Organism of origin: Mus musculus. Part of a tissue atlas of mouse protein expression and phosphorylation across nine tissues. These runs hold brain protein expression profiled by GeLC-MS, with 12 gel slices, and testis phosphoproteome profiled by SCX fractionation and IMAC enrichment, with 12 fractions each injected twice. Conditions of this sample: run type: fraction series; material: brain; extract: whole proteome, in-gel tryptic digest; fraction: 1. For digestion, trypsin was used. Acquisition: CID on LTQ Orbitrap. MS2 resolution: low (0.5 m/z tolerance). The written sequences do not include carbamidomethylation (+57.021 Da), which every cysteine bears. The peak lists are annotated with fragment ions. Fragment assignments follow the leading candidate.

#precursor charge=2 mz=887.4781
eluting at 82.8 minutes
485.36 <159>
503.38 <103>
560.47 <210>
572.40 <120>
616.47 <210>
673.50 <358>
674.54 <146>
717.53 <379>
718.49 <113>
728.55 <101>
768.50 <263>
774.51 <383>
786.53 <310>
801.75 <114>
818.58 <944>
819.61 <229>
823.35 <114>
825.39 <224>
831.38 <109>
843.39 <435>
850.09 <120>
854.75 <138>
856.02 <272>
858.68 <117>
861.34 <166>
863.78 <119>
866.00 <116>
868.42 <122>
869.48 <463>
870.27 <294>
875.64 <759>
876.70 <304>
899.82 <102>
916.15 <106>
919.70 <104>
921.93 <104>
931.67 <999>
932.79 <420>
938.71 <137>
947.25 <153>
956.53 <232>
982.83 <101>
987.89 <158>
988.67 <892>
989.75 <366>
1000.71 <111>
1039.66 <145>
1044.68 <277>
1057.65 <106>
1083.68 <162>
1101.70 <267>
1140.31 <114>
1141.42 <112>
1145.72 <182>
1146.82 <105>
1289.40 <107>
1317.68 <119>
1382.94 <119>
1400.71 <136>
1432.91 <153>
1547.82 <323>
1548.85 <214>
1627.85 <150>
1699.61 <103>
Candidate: none found